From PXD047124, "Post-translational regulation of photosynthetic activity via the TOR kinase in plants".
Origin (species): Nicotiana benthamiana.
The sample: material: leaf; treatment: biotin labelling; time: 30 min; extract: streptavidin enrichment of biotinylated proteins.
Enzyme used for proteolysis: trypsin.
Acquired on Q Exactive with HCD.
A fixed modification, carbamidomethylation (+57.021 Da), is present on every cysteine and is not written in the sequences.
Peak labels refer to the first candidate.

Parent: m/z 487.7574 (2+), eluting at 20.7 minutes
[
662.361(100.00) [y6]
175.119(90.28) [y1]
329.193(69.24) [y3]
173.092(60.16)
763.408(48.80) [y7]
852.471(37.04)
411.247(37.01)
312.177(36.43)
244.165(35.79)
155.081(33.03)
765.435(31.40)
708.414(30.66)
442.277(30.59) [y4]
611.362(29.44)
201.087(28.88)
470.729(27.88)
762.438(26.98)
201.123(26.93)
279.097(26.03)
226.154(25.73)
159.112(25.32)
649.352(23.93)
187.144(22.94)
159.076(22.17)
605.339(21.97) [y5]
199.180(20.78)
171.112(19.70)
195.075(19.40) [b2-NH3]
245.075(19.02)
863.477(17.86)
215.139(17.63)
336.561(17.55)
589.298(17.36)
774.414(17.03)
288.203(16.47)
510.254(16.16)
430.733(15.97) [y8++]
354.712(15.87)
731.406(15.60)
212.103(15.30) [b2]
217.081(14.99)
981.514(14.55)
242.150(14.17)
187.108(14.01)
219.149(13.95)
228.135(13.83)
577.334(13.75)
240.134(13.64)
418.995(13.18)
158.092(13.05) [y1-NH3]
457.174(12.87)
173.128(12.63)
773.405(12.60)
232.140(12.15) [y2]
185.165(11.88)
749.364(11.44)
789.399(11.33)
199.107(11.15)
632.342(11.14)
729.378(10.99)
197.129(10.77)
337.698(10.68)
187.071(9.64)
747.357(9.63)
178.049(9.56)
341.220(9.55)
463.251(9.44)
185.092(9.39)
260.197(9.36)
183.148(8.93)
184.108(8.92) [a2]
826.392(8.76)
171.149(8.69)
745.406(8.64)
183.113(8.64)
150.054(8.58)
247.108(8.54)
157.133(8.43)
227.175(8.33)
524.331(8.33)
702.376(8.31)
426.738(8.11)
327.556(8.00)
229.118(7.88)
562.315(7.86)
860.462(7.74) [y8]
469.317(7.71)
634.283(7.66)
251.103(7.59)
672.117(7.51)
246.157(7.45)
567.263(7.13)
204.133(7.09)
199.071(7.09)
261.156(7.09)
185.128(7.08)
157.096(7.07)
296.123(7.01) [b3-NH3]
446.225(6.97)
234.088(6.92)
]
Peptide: NPTGYLPGR
P(correct): 99%
PTMs: none | Formula: C43H67N13O13 | Calculated mass: 973.4981 Da | Intensity explained: 26% | Cleavages seen: 8 of 8 | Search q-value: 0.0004 | Measured neutral mass: 973.500 Da | Stretches of unproven order: none
Likely interfering peptide: AEYDESGPSIVHR/3 at m/z 487.23, with 201.087 (b2), 312.177 (y2), 411.247 (y3), 524.331 (y4), 611.362 (y5), 708.414 (y6), 765.435 (y7), 852.471 (y8), 981.514 (y9)